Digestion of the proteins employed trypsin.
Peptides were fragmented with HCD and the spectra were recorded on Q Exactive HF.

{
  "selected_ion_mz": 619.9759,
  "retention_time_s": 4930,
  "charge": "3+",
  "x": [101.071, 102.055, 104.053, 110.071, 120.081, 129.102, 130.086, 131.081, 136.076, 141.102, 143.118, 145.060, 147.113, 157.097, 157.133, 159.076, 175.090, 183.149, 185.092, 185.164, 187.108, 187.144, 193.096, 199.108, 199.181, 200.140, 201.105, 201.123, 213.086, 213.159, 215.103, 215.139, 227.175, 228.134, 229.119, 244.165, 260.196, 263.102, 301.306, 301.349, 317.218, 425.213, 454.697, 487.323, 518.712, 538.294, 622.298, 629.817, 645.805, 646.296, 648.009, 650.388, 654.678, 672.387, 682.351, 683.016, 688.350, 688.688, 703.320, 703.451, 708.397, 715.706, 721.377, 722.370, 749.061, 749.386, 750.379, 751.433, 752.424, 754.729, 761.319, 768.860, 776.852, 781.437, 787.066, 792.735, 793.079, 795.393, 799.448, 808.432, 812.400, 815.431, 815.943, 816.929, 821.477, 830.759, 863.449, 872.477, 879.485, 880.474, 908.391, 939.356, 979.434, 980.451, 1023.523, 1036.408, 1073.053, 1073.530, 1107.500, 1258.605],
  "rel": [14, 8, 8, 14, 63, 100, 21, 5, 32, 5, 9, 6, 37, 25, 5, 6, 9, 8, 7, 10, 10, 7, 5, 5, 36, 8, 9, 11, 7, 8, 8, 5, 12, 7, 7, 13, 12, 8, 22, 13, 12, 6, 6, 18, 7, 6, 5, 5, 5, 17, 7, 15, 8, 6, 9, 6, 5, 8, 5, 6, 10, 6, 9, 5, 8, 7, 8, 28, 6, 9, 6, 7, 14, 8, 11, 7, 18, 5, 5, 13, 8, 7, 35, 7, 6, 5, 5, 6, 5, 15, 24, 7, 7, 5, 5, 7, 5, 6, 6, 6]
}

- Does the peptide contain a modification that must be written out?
  No, there is none to report.

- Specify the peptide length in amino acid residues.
  17 residues long.

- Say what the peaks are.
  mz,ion
147.11,y1
260.20,y2
317.22,y3
487.32,y5
244.17,y5 2+
650.39,y6
751.43,y7
879.49,y8
263.10,b2
908.39,b8
454.70,b8 2+
979.43,b9
129.10,y1-H2O
130.09,y1-NH3
228.13,int. GIG
101.07,imm(Q)
120.08,imm(F)
136.08,imm(Y)

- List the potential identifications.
  #1 FDLRASCDAQTYGIGLK - almost certain

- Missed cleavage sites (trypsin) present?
  1 (after R4).

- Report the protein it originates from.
  Electron transfer flavoprotein-ubiquinone oxidoreductase, mitochondrial (Etfdh, Q921G7), residues 259 to 275.

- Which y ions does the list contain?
  y1, y2, y3, y5, y6, y7 and y8.